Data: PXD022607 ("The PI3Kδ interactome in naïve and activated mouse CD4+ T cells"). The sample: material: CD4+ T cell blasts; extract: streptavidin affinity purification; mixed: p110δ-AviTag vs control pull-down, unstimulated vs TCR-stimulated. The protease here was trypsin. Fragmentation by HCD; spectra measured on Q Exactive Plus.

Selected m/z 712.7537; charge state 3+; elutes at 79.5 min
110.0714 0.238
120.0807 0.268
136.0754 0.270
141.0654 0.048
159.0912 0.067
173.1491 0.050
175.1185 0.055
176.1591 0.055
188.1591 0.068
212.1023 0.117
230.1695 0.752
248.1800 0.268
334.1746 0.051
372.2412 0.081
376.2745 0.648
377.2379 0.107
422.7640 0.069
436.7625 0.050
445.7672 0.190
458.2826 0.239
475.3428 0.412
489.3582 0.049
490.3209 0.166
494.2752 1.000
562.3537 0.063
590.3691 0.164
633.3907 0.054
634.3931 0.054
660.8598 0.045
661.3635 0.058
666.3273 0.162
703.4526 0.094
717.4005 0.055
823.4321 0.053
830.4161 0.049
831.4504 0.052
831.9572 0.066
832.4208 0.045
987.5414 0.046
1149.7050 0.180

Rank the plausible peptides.
(+229.16)-FIPREN(+0.98)GIYLIDVK(+229.16) (firm, 99%)

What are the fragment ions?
{"120.0807": "immonium F", "136.0754": "immonium Y", "230.1695": "whole tag", "334.1746": "internal GIY", "372.2412": "b4++", "376.2745": "y1+", "377.2379": "b1+", "436.7625": "b5++", "475.3428": "y2+", "490.3209": "b2+", "494.2752": "b6++", "590.3691": "y3+", "660.8598": "b9++", "661.3635": "b9++ iso1", "703.4526": "y4+", "717.4005": "b10++", "831.4504": "b12++", "831.9572": "b12++ iso1", "987.5414": "b6+", "1149.7050": "y8+"}

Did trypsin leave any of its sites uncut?
1 altogether: after R4.